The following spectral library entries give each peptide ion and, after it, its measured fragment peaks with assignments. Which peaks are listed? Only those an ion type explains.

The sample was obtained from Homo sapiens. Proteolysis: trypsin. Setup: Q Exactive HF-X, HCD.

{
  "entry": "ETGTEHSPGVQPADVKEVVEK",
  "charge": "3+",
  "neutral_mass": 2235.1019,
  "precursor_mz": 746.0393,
  "mz_values": [203.102, 213.085, 231.096, 258.143, 276.155, 284.123, 415.750, 439.681, 557.311, 562.251, 603.339, 612.330, 612.828, 724.289, 731.421, 739.383, 740.034, 742.292, 747.909, 830.491, 878.358, 896.366, 945.516, 977.435, 995.439, 1016.561, 1105.486, 1113.609, 1123.502],
  "intensity_values": [13, 13, 12, 12, 13, 12, 13, 12, 84, 11, 11, 14, 33, 16, 15, 15, 25, 19, 12, 13, 30, 15, 17, 27, 42, 12, 13, 100, 29],
  "annotation": ["a2", "b2-H2O", "b2", "y2-H2O", "y2", "int. PAD", "y7(2+)", "b9-H2O(2+)", "y10(2+)", "b11(2+)", "y5", "y11-H2O(2+)", "y11-NH3(2+)", "b7-H2O", "y6", "y14-NH3(2+)", "prec-H2O(3+)", "b7", "y14(2+)", "y7", "b9-H2O", "b9", "y8", "b10-H2O", "b10", "y9", "b11-H2O", "y10", "b11"]
}
Conf.: confident

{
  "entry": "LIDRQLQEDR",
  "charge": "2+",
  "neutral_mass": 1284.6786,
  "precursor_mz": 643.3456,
  "mz_values": [101.072, 112.087, 175.119, 199.181, 227.175, 290.145, 472.747, 634.837, 788.390, 968.551, 996.547, 1111.573],
  "intensity_values": [10, 15, 100, 36, 11, 42, 40, 21, 10, 11, 23, 33],
  "annotation": ["imm. Q", "imm. R-NH3", "y1", "a2", "b2", "y2", "y7(2+)", "prec-NH3(2+)", "y6", "a8", "b8", "b9"]
}
Conf.: confident

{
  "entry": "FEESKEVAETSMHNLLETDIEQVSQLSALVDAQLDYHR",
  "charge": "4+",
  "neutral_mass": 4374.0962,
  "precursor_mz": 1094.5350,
  "mz_values": [312.179, 475.240, 590.268, 703.349, 810.352, 831.410, 858.448, 866.892, 902.441, 923.443, 987.957, 1017.471, 1116.537, 1152.526, 1217.050, 1217.550, 1229.625, 1281.081, 1300.649, 1330.600, 1387.692, 1500.754, 1715.839],
  "intensity_values": [18, 32, 28, 26, 18, 24, 35, 34, 55, 37, 31, 100, 84, 34, 32, 57, 60, 54, 54, 19, 93, 35, 20],
  "annotation": ["y2", "y3", "y4", "y5", "b14(2+)", "y6", "y15(2+)", "b15(2+)", "y7", "b16(2+)", "b17(2+)", "y8", "y9", "b20(2+)", "b21(2+)", "b21(2+) isotope", "y10", "b22(2+)", "y11", "b23(2+)", "y12", "y13", "y15"]
}
Conf.: confident

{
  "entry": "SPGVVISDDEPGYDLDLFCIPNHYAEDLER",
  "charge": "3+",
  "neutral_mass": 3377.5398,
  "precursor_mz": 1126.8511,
  "mz_values": [242.113, 254.150, 313.186, 323.170, 341.181, 353.215, 412.255, 417.244, 422.237, 433.170, 440.250, 525.339, 532.270, 535.322, 553.335, 622.282, 661.283, 732.355, 860.397, 895.410, 999.454, 1032.470, 1190.553, 1243.564, 1255.055, 1356.646, 1413.591, 1459.661, 1461.642, 1470.133, 1519.666, 1606.727, 1719.828, 1834.806],
  "intensity_values": [36, 13, 39, 9, 45, 9, 15, 16, 11, 15, 42, 11, 6, 8, 20, 15, 25, 10, 5, 11, 16, 10, 35, 100, 5, 10, 19, 15, 8, 13, 14, 15, 8, 7],
  "annotation": ["b3", "int. PGV", "a4", "b4-H2O", "b4", "int. PGVV", "a5", "y3", "b5-H2O", "int. PGYD", "b5", "a6", "y4", "b6-H2O", "b6", "y10(2+)", "int. PGYDLD", "y6", "y14(2+)", "y7", "b10", "y8", "y20(2+)", "y10", "y21(2+)", "y11", "y24(2+)", "y12", "y25-NH3(2+)", "y25(2+)", "y26(2+)", "y13", "y14", "y15"]
}
Conf.: confident